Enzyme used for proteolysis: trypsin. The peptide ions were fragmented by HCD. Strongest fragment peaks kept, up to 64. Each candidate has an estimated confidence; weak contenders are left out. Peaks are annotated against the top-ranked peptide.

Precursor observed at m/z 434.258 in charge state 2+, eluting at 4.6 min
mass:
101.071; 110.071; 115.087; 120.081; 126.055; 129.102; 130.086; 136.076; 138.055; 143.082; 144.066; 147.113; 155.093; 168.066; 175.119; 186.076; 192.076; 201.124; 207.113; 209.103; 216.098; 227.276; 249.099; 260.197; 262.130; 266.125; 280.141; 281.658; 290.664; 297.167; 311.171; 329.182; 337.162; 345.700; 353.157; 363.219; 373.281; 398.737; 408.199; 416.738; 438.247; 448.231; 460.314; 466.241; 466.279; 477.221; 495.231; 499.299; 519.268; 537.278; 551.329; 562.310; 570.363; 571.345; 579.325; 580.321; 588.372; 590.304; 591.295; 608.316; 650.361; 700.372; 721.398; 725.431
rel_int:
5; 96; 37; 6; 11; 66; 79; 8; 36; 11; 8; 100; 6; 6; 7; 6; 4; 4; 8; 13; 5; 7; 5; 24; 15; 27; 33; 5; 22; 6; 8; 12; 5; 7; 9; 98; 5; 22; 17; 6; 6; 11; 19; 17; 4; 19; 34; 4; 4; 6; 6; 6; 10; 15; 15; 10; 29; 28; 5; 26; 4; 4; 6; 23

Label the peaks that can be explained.
- y1+, 147.11
- y7++, 363.22
- H immonium, 110.07
- y1-NH3+, 130.09
- y1-H2O+, 129.10
- a1+, 115.09
- b5+, 495.23
- b6-H2O+, 590.30
- GAH internal, 266.13
- b6+, 608.32
- y2+, 260.20
- y7+, 725.43
- b5-H2O+, 477.22
- AH internal, 209.10
- b1+, 143.08
- a6+, 580.32
- SGAH internal, 353.16
- b7+, 721.40
- SGA internal, 216.10
- y3+, 373.28

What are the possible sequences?
[+43.0058]-VSGAHLIK
Assignment confidence: 90%

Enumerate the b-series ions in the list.
b1, b5, b6 and b7.

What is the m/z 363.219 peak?
m/z 363.219, ion y7++, the last 7 residues (SGAHLIK), charge 2+.